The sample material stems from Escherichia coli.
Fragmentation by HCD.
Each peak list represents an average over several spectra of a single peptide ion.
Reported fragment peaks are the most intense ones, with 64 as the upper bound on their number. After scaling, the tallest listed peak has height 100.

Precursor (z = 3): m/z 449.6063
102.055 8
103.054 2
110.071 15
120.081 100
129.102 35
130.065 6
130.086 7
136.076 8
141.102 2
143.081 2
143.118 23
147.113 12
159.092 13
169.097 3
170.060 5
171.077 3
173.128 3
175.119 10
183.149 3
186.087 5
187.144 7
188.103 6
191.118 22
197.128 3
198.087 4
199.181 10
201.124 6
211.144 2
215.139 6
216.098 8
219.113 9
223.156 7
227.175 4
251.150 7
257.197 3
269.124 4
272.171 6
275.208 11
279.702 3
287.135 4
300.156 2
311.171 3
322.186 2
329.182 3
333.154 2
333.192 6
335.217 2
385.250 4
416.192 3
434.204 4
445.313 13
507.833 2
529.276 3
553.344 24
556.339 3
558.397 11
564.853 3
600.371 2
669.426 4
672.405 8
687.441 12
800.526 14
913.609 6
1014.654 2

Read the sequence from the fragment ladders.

Charge 3+ and m/z 449.6063 put the neutral mass of the precursor at 1345.797 Da.

From a start of water plus a proton (19.018), the y ions read from the C-terminal end:
y1 147.113: +128.095 = K
y2 275.208: +128.095 = K
y4 445.313: +170.105 = perhaps A + V, or G + L/I (order unknown)
y5 558.397: +113.084 = L/I
y6 687.441: +129.044 = E
y7 800.526: +113.085 = L/I
y8 913.609: +113.083 = L/I
y9 1014.654: +101.045 = T
From the last y ion to the intact peptide (MH+): 332.15 = an unassigned stretch

With a proton (1.007) as the starting point, the b ladder from the N-terminus reads:
b2 219.113: +218.106 = perhaps A + F (order unknown)
b3 333.154: +114.041 = N
b4 434.204: +101.050 = T

Putting the steps together: [218.106]NTLLEL[170.105]KK. This is not a full sequence. I and L are not distinguished.

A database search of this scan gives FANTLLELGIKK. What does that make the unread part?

218.106 Da is FA, whose residues add up to 218.106.
170.105 Da is GI, whose residues add up to 170.106.
Peptide mass: 1345.797 Da (calculated).

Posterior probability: 0.99
What each peak is:
immonium E	102.055
immonium F	120.081
y1-H2O	129.102
y1-NH3	130.086
y1	147.113
int AN	186.087
int TL-CO	187.144
int NT-CO	188.103
a2	191.118
int TL-H2O	197.128
int NT-H2O	198.087
int LL-CO	199.181
int TL	215.139
int NT	216.098
b2	219.113
int LL	227.175
y2-H2O	257.197
int ANT-H2O	269.124
y2	275.208
y5++	279.702
int ANT	287.135
int ELG	300.156
int NTL-H2O	311.171
int NTL	329.182
b3	333.154
y6-H2O++	335.217
b4-H2O	416.192
b4	434.204
y4	445.313
y9++	507.833
b5-H2O	529.276
y10-NH3++	556.339
y5	558.397
y10++	564.853
y11++	600.371
y6-H2O	669.426
y6	687.441
y7	800.526
y8	913.609
y9	1014.654